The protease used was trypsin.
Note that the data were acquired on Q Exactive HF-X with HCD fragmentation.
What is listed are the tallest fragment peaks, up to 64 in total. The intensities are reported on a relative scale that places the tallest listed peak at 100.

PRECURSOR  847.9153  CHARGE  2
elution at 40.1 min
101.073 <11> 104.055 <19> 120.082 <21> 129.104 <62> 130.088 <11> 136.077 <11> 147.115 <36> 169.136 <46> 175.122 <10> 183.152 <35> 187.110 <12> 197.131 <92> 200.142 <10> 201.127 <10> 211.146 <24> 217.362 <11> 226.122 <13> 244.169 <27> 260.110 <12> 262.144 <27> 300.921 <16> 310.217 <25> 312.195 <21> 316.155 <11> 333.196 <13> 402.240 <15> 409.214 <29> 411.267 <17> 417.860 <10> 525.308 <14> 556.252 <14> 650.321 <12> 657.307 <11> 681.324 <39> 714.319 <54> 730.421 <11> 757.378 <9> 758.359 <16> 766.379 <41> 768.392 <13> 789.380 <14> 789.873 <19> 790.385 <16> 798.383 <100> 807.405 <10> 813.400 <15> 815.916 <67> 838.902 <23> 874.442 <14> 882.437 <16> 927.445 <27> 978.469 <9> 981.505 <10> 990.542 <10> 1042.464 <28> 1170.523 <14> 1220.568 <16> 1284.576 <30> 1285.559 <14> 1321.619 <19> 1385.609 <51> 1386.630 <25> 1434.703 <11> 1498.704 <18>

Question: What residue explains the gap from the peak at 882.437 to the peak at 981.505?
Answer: That is a gap of 99.068, so it matches valine (V) (residue mass 99.068).

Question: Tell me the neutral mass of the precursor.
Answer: Computed: 1693.816 Da. Method: (m/z − 1.00728) × 2.

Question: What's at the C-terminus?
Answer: Lysine (K)

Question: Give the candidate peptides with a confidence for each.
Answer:
- VPITNQDNVGTM[Oxidation]FDK (prob. 0.99)

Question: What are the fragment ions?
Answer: y1 at 147.115, y2 at 262.144, y3 at 409.214, y4 at 556.252, y5 at 657.307, y6 at 714.319, y7 at 813.400, y8 at 927.445, y9 at 1042.464, y10 at 1170.523, y11 at 1284.576, y12 at 1385.609, y13 at 1498.704, y14^2+ at 798.383, b2 at 197.131, b3 at 310.217, b4 at 411.267, b5 at 525.308, b7 at 768.392, b8 at 882.437, b9 at 981.505, y1-H2O at 129.104, y1-NH3 at 130.088, y6-CH4SO at 650.321, y9-CH4SO at 978.469, y11-CH4SO at 1220.568, y12-CH4SO at 1321.619, y13-CH4SO at 1434.703, y14-CH4SO^2+ at 766.379, y14-H2O^2+ at 789.380, y14-NH3^2+ at 789.873, a2 at 169.136, precursor-CH4SO^2+ at 815.916, precursor-H2O^2+ at 838.902, PI-CO internal at 183.152, PI internal at 211.146, PIT internal at 312.195, Q immonium at 101.073, M immonium at 104.055, F immonium at 120.082

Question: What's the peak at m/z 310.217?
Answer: It is b3 at m/z 310.217: the first 3 residues (VPI), charge 1+.

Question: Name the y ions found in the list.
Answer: y1, y2, y3, y4, y5, y6, y7, y8, y9, y10, y11, y12, y13 and y14.

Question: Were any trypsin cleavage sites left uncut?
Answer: The peptide contains none.